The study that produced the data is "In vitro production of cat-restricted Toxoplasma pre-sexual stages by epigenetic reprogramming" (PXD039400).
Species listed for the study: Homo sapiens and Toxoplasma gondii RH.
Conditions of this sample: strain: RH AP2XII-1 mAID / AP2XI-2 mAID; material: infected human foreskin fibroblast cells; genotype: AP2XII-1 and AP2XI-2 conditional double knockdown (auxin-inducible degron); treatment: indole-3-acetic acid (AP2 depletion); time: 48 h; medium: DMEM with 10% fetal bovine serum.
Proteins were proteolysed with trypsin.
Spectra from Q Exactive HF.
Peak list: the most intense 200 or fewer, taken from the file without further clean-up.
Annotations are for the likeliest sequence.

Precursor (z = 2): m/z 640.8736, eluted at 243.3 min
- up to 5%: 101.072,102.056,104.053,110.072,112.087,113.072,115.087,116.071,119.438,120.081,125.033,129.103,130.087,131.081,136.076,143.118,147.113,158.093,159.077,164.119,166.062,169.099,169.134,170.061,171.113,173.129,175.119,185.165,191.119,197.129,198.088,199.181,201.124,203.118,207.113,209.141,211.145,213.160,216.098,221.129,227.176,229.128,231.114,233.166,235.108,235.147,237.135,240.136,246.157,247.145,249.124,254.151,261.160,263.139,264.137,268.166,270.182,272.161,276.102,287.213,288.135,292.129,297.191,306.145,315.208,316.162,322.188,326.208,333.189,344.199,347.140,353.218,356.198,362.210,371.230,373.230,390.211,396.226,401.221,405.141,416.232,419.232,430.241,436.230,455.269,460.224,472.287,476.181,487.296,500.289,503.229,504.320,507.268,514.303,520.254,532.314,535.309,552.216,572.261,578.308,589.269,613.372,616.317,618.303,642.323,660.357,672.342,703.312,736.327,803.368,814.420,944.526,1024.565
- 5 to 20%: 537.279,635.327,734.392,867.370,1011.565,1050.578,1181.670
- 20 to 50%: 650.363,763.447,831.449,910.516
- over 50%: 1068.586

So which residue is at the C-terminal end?
The residue is arginine (R).

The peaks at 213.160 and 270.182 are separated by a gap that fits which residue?
The match is glycine (G): gap 57.022, residue mass 57.021.

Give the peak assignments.
y1 175.119; y2 246.157; y3 333.189; y4 390.211; y5 537.279; y6 650.363; y7 763.447; y8 910.516; y9 1011.565; y10 1068.586; y11 1181.670; b2 213.160; b3 270.182; b4 371.230; y1-NH3 158.093; y2-NH3 229.128; y3-NH3 316.162; y5-NH3 520.254; y10-H2O 1050.578; b4-H2O 353.218; b5-H2O 500.289; b6-H2O 613.372; a2 185.165; GT-CO internal 131.081; LG-CO internal 143.118; GT internal 159.077; LG internal 171.113; GSA-H2O internal 198.088; LL-CO internal 199.181; GSA internal 216.098; TF-CO internal 221.129; LL internal 227.176; TF-H2O internal 231.114; FL-CO internal 233.166; TF internal 249.124; LGT-H2O internal 254.151; FL internal 261.160; LGT internal 272.161; GTF-H2O internal 288.135; FGS internal 292.129; GTF internal 306.145; TFL-H2O internal 344.199; TFL internal 362.210; LGTF internal 419.232; Imm-R-NH3 112.087; Imm-F 120.081

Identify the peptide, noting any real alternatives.
  VLGTFLLFGSAR: firm, 99%